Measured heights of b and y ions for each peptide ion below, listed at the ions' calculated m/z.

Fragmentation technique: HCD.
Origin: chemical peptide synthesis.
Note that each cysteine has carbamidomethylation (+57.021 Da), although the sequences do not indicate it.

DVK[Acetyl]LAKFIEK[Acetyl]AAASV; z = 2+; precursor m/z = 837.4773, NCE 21
- (205.118 : 130) "y2"
- (276.155 : 80) "y3"
- (347.193 : 100) "y4"
- (418.230 : 100) "y5"
- (588.335 : 50) "y6"
- (628.866 : 220) "b10++"
- (664.385 : 559) "b11++"
- (697.424 : 210) "b6"
- (699.903 : 999) "b12++"
- (717.378 : 110) "y7"
- (735.422 : 859) "b13++"
- (778.938 : 549) "b14++"
- (830.462 : 90) "y8"
- (844.493 : 210) "b7"
- (957.577 : 240) "b8"
- (977.530 : 40) "y9"
- (1086.619 : 90) "b9"
- (1256.725 : 160) "b10"
- (1327.762 : 190) "b11"
- (1398.799 : 110) "b12"
- (1469.836 : 40) "b13"

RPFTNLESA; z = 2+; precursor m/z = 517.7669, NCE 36
- (177.087 : 619) "y2"
- (254.161 : 90) "b2"
- (308.664 : 20) "b5++"
- (365.206 : 40) "b6++"
- (401.230 : 90) "b3"
- (502.277 : 80) "b4"
- (616.320 : 999) "b5"
- (729.404 : 440) "b6"
- (858.447 : 470) "b7"
- (945.479 : 30) "b8"

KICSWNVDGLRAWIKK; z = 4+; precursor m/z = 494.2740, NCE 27
- (147.113 : 70) "y1"
- (242.186 : 30) "b2"
- (275.208 : 30) "y2"
- (338.168 : 100) "b5++"
- (362.885 : 20) "y9+++"
- (395.189 : 60) "b6++"
- (395.908 : 30) "y10+++"
- (402.217 : 80) "b3"
- (433.923 : 10) "y11+++"
- (444.723 : 20) "b7++"
- (457.800 : 20) "y7++"
- (486.311 : 140) "y8++"
- (489.249 : 110) "b4"
- (524.960 : 10) "y13+++"
- (543.825 : 999) "y9++"
- (578.303 : 20) "y14+++"
- (593.359 : 380) "y10++"
- (609.994 : 50) "b15+++"
- (615.998 : 10) "y15+++"
- (650.380 : 280) "y11++"
- (675.328 : 80) "b5"
- (789.371 : 190) "b6"

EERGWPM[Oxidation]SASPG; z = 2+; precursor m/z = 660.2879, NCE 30
- (173.092 : 999) "y2"
- (260.124 : 250) "y3"
- (331.161 : 30) "y4"
- (378.177 : 20) "b6++"
- (415.194 : 20) "b3"
- (451.695 : 40) "b7++"
- (495.211 : 50) "b8++"
- (530.729 : 50) "b9++"
- (565.229 : 60) "y6"
- (574.245 : 90) "b10++"
- (658.294 : 220) "b5"
- (662.281 : 60) "y7"
- (755.347 : 20) "b6"
- (902.383 : 80) "b7"
- (989.415 : 30) "b8"
- (1060.452 : 150) "b9"
- (1147.484 : 420) "b10"

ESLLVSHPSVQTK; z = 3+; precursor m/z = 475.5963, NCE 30
- (147.113 : 70) "y1"
- (217.082 : 80) "b2"
- (248.160 : 70) "y2"
- (376.219 : 30) "y3"
- (398.719 : 270) "y7++"
- (442.235 : 360) "y8++"
- (491.769 : 569) "y9++"
- (548.311 : 430) "y10++"
- (562.320 : 60) "y5"
- (589.314 : 10) "b11++"
- (604.854 : 90) "y11++"
- (648.370 : 50) "y12++"
- (659.372 : 999) "y6"
- (796.431 : 50) "y7"
- (883.463 : 120) "y8"
- (982.532 : 30) "y9"